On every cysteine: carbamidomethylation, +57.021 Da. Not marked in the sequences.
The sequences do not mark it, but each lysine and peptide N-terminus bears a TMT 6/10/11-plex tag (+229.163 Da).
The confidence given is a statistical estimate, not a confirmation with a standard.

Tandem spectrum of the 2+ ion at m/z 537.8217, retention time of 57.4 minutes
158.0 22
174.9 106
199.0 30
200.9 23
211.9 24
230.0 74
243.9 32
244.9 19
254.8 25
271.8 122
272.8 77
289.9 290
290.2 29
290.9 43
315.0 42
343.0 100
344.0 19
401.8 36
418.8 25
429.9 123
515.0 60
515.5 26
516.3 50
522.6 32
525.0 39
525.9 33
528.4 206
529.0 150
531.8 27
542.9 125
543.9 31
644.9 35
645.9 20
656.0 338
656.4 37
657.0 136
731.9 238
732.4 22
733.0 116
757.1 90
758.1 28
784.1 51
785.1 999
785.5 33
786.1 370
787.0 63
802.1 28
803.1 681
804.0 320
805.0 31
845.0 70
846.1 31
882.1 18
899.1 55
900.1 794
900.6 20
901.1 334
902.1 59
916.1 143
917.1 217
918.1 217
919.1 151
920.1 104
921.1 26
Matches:
1) LSILEN(deam)R (confidence 0.80)
2) none of these (confidence 0.20)
Observed mass: 1073.629 Da
Peak annotations: 174.9: y(1); 271.8: y(2)-H2O; 289.9: y(2); 315.0: a(1); 343.0: b(1); 418.8: y(3); 429.9: b(2); 525.0: b(3)-H2O; 528.4: prec-H2O^2; 531.8: y(4); 542.9: b(3); 543.9: b(3) M+1; 644.9: y(5); 656.0: b(4); 731.9: y(6); 757.1: a(5); 785.1: b(5); 882.1: b(6)-H2O; 900.1: b(6)

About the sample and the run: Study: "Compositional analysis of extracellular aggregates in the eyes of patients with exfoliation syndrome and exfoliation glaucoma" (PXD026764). The specimen is from Homo sapiens. Capsules decellularized, lysed in SDS, S-trap trypsin digestion, TMT 11-plex labeling, pH 9 reversed-phase step elution by ACN percentage, then low-pH C18 nanoLC on Orbitrap Fusion with MS3 reporter detection. Recorded for this sample: material: lens capsule; fraction: 23% acetonitrile elution step. Enzyme: trypsin. Data were collected with CID fragmentation on Orbitrap Fusion. MS2 resolution: low (0.5 m/z tolerance).